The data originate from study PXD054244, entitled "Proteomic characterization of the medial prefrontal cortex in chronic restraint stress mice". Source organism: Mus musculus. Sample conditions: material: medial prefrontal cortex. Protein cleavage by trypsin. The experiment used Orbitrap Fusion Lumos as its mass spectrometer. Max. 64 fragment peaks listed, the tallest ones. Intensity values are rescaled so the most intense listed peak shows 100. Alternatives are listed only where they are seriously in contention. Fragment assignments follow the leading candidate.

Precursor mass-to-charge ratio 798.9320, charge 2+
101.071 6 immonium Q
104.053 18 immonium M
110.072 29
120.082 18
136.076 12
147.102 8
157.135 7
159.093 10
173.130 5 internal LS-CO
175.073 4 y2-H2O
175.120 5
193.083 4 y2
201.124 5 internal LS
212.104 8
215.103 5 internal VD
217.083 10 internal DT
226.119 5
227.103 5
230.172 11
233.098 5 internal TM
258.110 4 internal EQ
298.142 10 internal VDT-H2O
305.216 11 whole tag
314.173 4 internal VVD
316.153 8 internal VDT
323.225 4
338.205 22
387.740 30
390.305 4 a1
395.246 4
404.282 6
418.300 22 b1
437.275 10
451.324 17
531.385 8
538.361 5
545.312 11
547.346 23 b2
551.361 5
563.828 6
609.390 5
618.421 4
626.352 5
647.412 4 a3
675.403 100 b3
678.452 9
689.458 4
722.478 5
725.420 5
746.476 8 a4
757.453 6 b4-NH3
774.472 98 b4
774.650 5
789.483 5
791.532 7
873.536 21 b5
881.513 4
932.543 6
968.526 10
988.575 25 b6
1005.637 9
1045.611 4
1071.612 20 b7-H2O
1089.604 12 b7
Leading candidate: [TMTpro]-LEQVVDTMALSS 0.99
Chemical formula: C62[13C]7H118N14[15N]2O24S | Calculated monoisotopic mass: 1595.8401 Da | Precursor error: +5.8 ppm | Matched intensity: 57% | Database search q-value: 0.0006 | Protein match: Plexin-A1 (Plxna1, P70206) | Protein positions: 1883-1894 | Residues whose order the peaks leave open: M8-L10